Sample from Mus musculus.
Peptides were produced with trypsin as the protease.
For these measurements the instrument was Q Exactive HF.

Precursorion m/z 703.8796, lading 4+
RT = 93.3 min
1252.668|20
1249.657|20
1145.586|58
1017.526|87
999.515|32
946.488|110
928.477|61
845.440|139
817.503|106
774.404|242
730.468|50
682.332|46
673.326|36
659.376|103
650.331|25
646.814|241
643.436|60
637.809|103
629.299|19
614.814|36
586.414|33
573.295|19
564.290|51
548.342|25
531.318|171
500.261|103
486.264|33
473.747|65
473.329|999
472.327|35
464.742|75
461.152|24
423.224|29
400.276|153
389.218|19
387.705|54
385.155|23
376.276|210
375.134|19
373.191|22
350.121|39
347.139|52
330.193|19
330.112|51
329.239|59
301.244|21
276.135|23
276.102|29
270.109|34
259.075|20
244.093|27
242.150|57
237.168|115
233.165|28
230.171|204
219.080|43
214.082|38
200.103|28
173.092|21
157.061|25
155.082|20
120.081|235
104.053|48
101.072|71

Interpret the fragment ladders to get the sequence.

For the precursor at m/z 703.8796 in charge state 4+, the neutral mass is 2811.489 Da.

The y ladder begins at 19.018 (water plus a proton) and is read from the C-terminus:
y1 376.276: +357.258 = K(+229.16)
y2 473.329: +97.053 = P
y3 586.414: +113.085 = L/I
y4 643.436: +57.022 = G
y5 730.468: +87.032 = S
y6 817.503: +87.035 = S
MH+ minus the last y ion: 1994.99 = an unread stretch

Start at 1.007 (a proton) and follow the b series from the N-terminus:
b1 329.239: +328.232 = V with the terminal +229.16
b2 400.276: +71.037 = A
b3 531.318: +131.042 = M
b4 659.376: +128.058 = Q
b5 774.404: +115.028 = D
b6 845.440: +71.036 = A
b7 946.488: +101.048 = T
b8 1017.526: +71.038 = A
b9 1145.586: +128.060 = Q

b 1145.586 plus y 817.503 differs from the neutral mass plus two protons by 850.41 = an unread stretch

Sequence with mass gaps: (tmt)-VAMQDATAQ{850.41}SSGLPK(tmt). Leu and Ile weigh the same, so both are written L.

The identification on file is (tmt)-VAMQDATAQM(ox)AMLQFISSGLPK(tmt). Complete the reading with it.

850.41 = M(ox)AMLQFI (calculated 850.408)
The whole peptide comes to 2811.474 Da, against 2811.489 measured.

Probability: 98%
Interpreted peaks:
  101.072 immonium Q
  104.053 immonium M
  120.081 immonium F
  155.082 int. AT-H2O
  173.092 int. AT
  200.103 int. AQ
  219.080 int. M(ox)A
  230.171 intact tag
  237.168 y2++
  242.150 int. LQ
  244.093 int. QD
  276.102 int. QM(ox)
  276.135 int. QF
  301.244 a1
  329.239 b1
  347.139 int. AQM(ox)
  350.121 int. M(ox)AM
  373.191 int. MLQ
  375.134 int. MQD
  376.276 y1
  389.218 int. LQF
  400.276 b2
  473.329 y2
  531.318 b3
  586.414 y3
  643.436 y4
  659.376 b4
  730.468 y5
  774.404 b5
  817.503 y6
  845.440 b6
  928.477 b7-H2O
  946.488 b7
  999.515 b8-H2O
  1017.526 b8
  1145.586 b9